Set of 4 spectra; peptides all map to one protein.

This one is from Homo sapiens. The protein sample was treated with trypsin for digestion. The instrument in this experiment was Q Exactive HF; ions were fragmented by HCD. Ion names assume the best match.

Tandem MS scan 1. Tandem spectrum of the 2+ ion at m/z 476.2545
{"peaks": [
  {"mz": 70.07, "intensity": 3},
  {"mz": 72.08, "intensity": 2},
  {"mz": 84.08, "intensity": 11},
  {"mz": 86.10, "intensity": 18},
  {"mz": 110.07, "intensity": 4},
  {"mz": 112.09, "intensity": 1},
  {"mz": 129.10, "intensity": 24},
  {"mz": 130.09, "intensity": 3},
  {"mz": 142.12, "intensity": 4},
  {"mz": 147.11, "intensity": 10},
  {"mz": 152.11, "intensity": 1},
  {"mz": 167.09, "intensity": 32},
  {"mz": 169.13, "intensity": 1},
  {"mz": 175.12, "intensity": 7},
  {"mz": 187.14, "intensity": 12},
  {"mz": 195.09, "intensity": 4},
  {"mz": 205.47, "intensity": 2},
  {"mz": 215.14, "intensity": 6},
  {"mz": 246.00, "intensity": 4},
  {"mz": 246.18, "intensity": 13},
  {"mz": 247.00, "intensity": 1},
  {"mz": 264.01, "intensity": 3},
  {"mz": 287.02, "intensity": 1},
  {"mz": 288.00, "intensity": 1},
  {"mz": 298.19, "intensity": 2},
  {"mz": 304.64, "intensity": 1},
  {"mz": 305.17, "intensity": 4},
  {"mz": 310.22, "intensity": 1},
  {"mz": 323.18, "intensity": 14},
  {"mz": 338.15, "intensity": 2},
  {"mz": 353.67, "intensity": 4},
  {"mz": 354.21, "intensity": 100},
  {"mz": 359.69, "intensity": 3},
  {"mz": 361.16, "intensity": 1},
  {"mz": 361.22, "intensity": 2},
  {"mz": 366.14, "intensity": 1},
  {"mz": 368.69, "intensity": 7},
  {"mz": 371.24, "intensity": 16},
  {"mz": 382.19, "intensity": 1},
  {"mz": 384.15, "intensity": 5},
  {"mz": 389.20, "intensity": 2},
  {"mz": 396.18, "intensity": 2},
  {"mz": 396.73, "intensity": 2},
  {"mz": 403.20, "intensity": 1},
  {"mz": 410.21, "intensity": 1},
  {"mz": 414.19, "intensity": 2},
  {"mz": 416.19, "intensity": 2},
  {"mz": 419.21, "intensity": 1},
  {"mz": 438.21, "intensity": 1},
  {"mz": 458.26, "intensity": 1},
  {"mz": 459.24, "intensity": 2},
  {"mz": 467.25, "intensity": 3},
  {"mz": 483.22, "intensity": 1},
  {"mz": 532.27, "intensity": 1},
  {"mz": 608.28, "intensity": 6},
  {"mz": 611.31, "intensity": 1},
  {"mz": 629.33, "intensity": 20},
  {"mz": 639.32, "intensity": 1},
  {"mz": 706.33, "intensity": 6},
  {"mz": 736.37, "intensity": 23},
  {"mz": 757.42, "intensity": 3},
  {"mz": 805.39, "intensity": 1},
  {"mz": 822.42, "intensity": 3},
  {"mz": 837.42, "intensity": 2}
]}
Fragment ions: 167.09 a1 | 129.10 y1-H2O | 629.33 y7 | 323.18 b2 | 246.18 y2 | 84.08 imm(K-NH3) | 147.11 y1 | 706.33 b7 | 384.15 internal PGGGD | 195.09 b1 | 305.17 b2-H2O | 353.67 b7^2 | 110.07 imm(H) | 467.25 precursor-H2O^2 | 130.09 y1-NH3 | 70.07 imm(P) | 757.42 y8 | 72.08 imm(V) | 459.24 b4-H2O | 805.39 b8 | 403.20 b8^2 | 483.22 internal PGGGDV | 611.31 y7-H2O | 532.27 y6
Proposed sequence: [Carbamidomethyl]-HKPGGGDVK
Est. probability: 0.90

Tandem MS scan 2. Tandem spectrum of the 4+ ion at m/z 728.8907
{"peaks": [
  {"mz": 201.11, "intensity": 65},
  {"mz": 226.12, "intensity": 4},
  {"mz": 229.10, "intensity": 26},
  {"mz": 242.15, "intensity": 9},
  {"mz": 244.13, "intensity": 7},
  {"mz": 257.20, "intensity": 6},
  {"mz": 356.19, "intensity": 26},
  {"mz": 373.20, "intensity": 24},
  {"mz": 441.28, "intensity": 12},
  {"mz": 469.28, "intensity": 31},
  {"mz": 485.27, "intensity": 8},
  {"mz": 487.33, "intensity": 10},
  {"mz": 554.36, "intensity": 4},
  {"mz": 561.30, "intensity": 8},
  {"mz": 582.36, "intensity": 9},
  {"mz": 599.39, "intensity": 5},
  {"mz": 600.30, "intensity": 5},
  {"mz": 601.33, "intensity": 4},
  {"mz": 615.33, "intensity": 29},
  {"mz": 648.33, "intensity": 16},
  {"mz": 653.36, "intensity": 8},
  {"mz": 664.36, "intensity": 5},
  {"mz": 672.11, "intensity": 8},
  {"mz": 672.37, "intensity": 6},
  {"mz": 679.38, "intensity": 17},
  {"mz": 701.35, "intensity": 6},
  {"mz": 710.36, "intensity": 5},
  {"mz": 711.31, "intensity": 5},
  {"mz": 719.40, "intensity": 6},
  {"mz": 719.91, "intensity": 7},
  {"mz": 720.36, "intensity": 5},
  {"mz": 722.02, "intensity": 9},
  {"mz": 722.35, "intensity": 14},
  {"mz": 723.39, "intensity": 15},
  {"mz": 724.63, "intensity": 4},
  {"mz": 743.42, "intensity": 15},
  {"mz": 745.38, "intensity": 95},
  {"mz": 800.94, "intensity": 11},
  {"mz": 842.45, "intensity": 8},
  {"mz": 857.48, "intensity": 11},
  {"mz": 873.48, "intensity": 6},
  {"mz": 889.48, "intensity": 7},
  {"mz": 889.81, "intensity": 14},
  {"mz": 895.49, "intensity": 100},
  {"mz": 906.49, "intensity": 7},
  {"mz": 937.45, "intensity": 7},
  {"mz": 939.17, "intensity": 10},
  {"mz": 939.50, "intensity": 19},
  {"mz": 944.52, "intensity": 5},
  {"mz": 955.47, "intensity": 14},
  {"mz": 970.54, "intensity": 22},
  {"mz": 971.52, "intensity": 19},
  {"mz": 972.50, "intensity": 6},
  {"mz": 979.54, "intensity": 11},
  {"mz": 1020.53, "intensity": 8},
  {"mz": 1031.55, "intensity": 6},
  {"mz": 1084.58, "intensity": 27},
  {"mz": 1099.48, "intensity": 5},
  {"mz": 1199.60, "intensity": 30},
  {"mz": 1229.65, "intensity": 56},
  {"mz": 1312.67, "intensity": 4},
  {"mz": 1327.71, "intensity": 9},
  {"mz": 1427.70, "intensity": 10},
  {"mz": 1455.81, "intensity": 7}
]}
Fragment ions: 895.49 y25^3 | 745.38 y7 | 201.11 a2 | 1229.65 y12 | 469.28 internal DKKP | 615.33 y12^2 | 1084.58 b20^2 | 229.10 b2 | 356.19 y3-NH3 | 373.20 y7^2 | 970.54 y18-H2O^2 | 971.52 precursor^3 | 939.50 y26^3 iso1 | 679.38 y13^2 | 648.33 y6 | 743.42 y14^2 | 723.39 b20^3 | 955.47 b9 | 979.54 y18^2 | 857.48 y16^2 | 800.94 y15^2 | 1427.70 b13 | 939.17 y26^3 | 842.45 b15^2 | 485.27 internal PTSAK | 653.36 y18^3 | 561.30 y5 | 1020.53 b19^2 | 937.45 b9-H2O | 244.13 internal DK | 873.48 y8 | 257.20 internal KK | 1031.55 y10 | 600.30 b11^2 | 944.52 y9 | 724.63 precursor-NH3^4 | 1312.67 b12
Proposed sequence: PMPSRPSTTPFIDKKPTSAKPSSTTPR
Est. probability: 0.99

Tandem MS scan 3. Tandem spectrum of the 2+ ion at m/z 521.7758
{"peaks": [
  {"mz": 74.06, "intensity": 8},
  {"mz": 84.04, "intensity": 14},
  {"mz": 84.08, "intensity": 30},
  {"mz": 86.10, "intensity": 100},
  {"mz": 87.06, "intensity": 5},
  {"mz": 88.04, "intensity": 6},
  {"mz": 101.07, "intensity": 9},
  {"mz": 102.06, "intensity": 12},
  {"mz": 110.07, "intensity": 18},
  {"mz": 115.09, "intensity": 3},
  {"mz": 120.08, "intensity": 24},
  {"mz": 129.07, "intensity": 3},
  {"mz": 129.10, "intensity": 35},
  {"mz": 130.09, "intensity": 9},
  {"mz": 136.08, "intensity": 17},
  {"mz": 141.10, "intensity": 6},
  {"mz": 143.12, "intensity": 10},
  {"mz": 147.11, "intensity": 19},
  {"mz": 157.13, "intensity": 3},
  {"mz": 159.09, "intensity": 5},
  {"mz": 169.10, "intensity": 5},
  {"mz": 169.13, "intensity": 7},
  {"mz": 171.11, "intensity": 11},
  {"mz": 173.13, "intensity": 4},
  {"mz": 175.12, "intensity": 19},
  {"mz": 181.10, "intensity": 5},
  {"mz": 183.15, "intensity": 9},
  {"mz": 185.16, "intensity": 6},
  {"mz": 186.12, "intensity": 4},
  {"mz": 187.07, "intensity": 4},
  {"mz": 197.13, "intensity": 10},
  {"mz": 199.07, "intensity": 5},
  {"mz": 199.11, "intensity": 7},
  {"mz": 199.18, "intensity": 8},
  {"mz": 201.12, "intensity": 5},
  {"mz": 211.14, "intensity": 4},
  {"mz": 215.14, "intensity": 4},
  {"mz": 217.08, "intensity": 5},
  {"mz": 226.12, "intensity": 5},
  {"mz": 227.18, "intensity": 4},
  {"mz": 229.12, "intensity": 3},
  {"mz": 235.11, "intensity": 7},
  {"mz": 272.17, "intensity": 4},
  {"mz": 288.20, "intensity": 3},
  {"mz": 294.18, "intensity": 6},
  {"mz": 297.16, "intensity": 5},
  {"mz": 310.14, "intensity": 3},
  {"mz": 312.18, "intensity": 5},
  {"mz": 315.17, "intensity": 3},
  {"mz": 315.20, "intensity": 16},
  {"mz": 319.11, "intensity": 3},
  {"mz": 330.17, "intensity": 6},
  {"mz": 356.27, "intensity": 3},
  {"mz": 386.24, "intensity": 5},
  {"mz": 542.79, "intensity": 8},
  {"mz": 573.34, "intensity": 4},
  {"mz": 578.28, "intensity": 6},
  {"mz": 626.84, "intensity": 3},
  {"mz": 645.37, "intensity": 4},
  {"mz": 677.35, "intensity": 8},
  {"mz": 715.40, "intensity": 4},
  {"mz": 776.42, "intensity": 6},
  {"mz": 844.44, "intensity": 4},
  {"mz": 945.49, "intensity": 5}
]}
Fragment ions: 129.10 y1-H2O | 84.08 imm(K-NH3) | 147.11 y1 | 315.20 y3 | 84.04 imm(E-H2O) | 102.06 imm(E) | 171.11 a2 | 130.09 y1-NH3 | 74.06 imm(T) | 199.11 b2 | 201.12 y2-NH3 | 945.49 y9 | 386.24 y4 | 181.10 b2-H2O | 844.44 y8 | 715.40 y7 | 310.14 b3-H2O
Proposed sequence: PTETEVAPAK
Est. probability: 0.99

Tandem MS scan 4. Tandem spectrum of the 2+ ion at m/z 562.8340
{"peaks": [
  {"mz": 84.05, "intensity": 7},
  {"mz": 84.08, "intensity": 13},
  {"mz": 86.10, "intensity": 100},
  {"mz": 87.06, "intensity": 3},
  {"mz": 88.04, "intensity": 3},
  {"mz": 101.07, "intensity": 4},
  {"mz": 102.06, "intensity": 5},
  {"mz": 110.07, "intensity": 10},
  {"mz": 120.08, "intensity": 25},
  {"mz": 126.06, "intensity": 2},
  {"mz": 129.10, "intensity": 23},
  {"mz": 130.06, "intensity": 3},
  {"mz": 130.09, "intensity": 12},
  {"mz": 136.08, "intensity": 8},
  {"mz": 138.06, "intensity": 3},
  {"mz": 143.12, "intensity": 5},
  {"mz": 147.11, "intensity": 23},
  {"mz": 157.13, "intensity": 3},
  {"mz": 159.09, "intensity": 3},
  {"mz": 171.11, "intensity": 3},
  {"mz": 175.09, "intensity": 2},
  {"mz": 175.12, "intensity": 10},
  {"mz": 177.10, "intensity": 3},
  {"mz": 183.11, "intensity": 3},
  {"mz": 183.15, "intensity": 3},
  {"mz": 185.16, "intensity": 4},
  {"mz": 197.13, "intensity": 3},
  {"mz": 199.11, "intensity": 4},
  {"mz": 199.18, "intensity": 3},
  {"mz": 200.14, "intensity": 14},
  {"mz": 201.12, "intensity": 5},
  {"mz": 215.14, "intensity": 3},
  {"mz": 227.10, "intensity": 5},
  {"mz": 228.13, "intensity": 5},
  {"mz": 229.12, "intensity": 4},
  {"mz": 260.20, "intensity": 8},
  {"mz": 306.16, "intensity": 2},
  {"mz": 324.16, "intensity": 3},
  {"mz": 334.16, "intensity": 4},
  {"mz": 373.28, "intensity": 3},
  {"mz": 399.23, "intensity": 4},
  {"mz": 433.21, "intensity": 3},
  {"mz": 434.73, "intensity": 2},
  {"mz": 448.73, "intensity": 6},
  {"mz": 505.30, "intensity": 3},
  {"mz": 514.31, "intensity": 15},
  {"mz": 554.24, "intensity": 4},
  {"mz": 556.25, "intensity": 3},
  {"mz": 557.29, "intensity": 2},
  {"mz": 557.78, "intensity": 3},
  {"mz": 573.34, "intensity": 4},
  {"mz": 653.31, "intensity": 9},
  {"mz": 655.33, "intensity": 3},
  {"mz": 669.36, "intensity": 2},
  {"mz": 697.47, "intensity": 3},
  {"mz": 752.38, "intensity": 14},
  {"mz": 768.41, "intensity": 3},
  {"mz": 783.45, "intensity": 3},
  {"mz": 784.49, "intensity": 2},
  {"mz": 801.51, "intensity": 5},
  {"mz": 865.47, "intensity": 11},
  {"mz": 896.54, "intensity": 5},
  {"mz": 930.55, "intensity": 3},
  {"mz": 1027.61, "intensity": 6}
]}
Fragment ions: 86.10 imm(L/I) | 147.11 y1 | 129.10 y1-H2O | 514.31 y9^2 | 752.38 b7 | 84.08 imm(K-NH3) | 130.09 y1-NH3 | 865.47 b8 | 653.31 b6 | 260.20 y2 | 84.05 imm(E-H2O) | 1027.61 y9 | 801.51 y7 | 201.12 internal EV-CO | 227.10 internal PE | 102.06 imm(E) | 199.11 internal PE-CO | 229.12 internal EV | 554.24 b5 | 930.55 y8 | 324.16 b3 | 655.33 internal PETEVV | 373.28 y3 | 177.10 b2-H2O | 505.30 y9-H2O^2
Proposed sequence: PPETEVVLIK
Est. probability: 0.99

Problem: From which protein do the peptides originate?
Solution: Microtubule-associated protein 4 (MAP4, P27816).

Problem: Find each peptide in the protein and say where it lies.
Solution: PTETEVAPAK (337-346), PPETEVVLIK (523-532), PMPSRPSTTPFIDKKPTSAKPSSTTPR (893-919), HKPGGGDVK (1047-1055).

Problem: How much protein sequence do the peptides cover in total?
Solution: A total of 56 of 1152 residues (5%).